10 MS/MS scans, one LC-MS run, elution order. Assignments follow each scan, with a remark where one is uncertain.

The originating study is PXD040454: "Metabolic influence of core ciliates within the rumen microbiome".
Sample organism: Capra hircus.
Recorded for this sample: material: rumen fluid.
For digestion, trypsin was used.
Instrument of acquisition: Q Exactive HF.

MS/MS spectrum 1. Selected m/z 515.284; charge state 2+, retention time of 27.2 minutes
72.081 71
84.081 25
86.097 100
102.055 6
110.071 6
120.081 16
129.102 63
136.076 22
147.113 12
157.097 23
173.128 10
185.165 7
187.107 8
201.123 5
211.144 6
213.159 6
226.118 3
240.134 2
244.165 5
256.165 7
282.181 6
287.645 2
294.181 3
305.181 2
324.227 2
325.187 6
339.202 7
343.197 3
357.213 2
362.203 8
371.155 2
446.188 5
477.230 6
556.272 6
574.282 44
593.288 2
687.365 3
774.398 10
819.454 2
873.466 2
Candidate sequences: unidentified

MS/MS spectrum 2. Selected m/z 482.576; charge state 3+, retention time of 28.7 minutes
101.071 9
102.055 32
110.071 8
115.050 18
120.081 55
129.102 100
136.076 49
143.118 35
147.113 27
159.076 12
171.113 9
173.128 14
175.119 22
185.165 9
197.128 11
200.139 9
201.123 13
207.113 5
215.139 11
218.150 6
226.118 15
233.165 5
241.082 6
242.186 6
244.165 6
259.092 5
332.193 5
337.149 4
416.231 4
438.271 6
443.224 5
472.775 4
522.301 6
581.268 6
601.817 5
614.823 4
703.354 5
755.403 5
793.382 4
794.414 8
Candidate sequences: unassigned

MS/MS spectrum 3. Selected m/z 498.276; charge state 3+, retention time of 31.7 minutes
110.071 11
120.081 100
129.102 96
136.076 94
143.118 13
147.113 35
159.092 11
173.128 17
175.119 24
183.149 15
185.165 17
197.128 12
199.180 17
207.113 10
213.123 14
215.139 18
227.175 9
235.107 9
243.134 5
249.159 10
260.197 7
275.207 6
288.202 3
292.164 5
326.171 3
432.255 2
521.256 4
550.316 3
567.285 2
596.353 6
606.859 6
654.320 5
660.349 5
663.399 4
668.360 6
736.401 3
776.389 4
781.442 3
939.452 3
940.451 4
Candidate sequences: unknown

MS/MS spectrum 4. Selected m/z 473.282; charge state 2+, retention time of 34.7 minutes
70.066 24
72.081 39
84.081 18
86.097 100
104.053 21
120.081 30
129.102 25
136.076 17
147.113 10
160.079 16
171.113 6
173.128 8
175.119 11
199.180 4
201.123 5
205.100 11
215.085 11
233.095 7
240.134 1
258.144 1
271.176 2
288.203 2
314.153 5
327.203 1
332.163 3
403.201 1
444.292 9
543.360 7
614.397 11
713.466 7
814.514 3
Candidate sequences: {"MSLVAGVIR": "fair", "MSLAVGVIR": "speculative"}
The order of two neighbouring residues is in doubt.
Fragment ions for the first candidate:
72.081,imm. V
86.097,imm. L/I
104.053,imm. M
171.113,internal VA
173.128,internal SL-CO
175.119,y1
201.123,internal SL
271.176,y2-NH3
288.203,y2
314.153,b3-H2O
327.203,internal VAGV
332.163,b3
444.292,y4
614.397,y6
814.514,y8

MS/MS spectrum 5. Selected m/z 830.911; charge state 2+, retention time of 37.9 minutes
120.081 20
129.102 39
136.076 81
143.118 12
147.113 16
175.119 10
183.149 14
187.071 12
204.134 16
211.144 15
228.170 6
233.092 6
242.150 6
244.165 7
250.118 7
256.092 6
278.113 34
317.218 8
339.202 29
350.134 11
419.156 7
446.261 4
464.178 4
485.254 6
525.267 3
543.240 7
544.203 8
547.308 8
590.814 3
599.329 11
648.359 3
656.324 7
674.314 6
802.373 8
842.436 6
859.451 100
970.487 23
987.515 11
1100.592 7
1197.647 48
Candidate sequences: no confident match

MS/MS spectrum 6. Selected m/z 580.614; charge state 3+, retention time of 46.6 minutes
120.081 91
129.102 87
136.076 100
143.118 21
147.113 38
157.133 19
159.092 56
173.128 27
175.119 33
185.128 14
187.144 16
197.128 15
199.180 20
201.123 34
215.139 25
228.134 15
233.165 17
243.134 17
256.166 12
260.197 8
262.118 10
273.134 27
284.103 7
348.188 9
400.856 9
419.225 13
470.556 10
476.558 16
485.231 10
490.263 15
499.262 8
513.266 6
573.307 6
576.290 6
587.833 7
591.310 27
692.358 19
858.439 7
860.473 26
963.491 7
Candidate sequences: no reliable match

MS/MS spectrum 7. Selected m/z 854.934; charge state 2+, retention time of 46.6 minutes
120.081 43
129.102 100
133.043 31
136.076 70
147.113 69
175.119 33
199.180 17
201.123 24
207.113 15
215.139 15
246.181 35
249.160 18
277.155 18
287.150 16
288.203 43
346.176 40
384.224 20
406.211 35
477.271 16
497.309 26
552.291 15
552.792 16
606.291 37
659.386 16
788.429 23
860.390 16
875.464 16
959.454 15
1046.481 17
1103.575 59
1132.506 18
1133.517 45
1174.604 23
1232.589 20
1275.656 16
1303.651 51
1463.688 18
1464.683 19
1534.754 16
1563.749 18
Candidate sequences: {"FRELLESLDAEC[Carbamidomethyl]VK": "firm"}
Fragment ions:
120.081,imm. F
129.102,y1-H2O
133.043,imm. C(cam)
147.113,y1
246.181,y2
287.150,b2-NH3
406.211,y3
552.291,b9^2
552.792,b9^2+i
606.291,y5
659.386,b5
788.429,b6
875.464,b7
1103.575,b9
1174.604,b10
1275.656,a11
1303.651,b11
1463.688,b12
1464.683,b12+i

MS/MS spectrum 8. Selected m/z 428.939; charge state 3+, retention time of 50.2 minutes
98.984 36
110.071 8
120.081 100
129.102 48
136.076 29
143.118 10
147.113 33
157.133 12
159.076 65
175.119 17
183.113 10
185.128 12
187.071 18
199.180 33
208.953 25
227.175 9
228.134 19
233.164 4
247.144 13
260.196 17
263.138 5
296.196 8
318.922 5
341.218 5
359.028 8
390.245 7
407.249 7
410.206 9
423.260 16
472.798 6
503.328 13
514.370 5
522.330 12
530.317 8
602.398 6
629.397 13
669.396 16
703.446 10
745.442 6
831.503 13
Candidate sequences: no peptide assigned

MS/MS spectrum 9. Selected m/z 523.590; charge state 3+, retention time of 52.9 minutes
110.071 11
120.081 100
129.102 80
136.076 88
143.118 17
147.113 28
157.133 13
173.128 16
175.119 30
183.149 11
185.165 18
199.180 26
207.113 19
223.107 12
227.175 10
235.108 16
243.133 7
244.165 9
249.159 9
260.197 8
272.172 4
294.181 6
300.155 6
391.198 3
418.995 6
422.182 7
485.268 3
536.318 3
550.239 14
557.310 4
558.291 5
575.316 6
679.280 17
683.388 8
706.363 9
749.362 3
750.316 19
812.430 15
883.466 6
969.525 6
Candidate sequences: unknown

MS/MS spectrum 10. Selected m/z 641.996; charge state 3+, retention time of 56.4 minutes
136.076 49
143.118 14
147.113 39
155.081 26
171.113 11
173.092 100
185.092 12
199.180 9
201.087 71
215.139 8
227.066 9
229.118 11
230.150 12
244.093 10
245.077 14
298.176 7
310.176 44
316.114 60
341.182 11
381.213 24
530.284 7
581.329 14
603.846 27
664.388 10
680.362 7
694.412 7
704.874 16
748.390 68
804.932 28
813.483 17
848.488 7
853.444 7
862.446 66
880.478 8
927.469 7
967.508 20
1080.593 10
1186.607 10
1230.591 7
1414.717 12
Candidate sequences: unknown